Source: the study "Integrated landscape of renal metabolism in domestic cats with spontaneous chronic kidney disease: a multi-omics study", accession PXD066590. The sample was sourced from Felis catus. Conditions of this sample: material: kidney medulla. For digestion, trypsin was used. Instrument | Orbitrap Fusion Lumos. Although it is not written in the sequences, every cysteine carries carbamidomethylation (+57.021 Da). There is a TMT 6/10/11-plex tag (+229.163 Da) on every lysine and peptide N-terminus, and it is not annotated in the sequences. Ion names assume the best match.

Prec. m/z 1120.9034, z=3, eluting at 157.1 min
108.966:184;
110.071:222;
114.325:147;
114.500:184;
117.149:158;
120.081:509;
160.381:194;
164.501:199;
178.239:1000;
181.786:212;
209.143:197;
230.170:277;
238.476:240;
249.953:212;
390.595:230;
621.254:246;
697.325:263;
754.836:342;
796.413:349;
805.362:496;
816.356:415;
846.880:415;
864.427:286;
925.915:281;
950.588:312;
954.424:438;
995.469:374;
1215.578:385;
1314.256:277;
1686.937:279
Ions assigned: 110.071 [Imm-H], 120.081 [Imm-F], 230.170 [cleaved tag], 697.325 [b(11)^2], 754.836 [b(12)^2], 805.362 [b(13)^2], 846.880 [b(14)-H2O^2], 864.427 [b(6)], 925.915 [b(16)-H2O^2], 950.588 [y(6)], 954.424 [b(17)-H2O^2], 995.469 [b(7)]
Ranked matches: {"AEADTFMFGGHDTTASGLSWVLYNLAK": 0.60}
Neutral mass: 3359.688 Da